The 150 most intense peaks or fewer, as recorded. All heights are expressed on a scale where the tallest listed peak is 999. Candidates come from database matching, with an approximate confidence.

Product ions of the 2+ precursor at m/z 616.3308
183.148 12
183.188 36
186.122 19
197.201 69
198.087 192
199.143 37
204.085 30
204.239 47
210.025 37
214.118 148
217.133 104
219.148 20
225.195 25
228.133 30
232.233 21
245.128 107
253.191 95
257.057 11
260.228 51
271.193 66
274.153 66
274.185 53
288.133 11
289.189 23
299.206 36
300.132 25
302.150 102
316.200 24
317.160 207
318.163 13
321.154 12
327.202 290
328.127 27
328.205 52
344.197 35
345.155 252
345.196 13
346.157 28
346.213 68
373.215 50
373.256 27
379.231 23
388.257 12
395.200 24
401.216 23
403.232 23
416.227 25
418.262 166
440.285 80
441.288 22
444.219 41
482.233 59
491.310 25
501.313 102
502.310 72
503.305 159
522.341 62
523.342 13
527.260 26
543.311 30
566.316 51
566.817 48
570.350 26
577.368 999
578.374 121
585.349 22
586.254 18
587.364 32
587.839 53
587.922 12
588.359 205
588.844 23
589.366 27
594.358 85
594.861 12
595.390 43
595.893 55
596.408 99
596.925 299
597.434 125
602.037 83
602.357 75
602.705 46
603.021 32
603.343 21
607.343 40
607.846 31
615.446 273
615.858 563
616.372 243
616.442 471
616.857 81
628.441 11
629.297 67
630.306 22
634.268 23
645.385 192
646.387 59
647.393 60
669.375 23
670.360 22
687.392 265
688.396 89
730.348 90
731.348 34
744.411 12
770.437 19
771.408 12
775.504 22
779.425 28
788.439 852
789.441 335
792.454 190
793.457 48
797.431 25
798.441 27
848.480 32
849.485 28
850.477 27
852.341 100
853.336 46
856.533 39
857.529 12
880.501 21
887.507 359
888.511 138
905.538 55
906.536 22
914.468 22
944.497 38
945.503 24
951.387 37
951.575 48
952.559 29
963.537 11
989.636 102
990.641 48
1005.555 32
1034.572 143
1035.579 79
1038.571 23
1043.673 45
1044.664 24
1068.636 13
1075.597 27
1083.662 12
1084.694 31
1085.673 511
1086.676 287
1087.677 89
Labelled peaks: 788.439 (y6); 887.507 (y7); 789.441 (y6 isotope); 327.202 (int(QVV)); 687.392 (y5); 345.155 (b3); 317.160 (a3); 198.087 (b2); 1034.572 (y8); 888.511 (y7 isotope); 501.313 (y4); 688.396 (y5 isotope); 1035.579 (y8 isotope); 274.185 (y2); 328.205 (int(QVV) isotope); 566.316 (y9^2); 566.817 (y9^2 isotope); 444.219 (b4); 344.197 (y5^2); 346.157 (b3 isotope); 373.256 (y3); 527.260 (b5-H2O); 416.227 (a4); 670.360 (y5-NH3); 318.163 (a3 isotope); 771.408 (y6-NH3)
Likeliest peptide: [Carbamyl]-GPFVTWQVVR
Probability correct: 0.99
Other possibilities: none
Modified residues: carbamylation on the N-terminus; Bond coverage: 8 of 9; Protein: General transcription factor 3C polypeptide 1 (GTF3C1, Q12789); Protein positions: 1289-1298; Species: Homo sapiens; Neutral mass: 1230.647 Da

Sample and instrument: Taxonomy: Homo sapiens. BT-474 cell lysates digested; full proteome fractionated by hydrophilic strong anion exchange (24 fractions) and phosphopeptides enriched and fractionated (4 fractions); LC-MS/MS on a Q Exactive. Proteins were subjected to digestion with trypsin. Spectra were acquired by HCD fragmentation.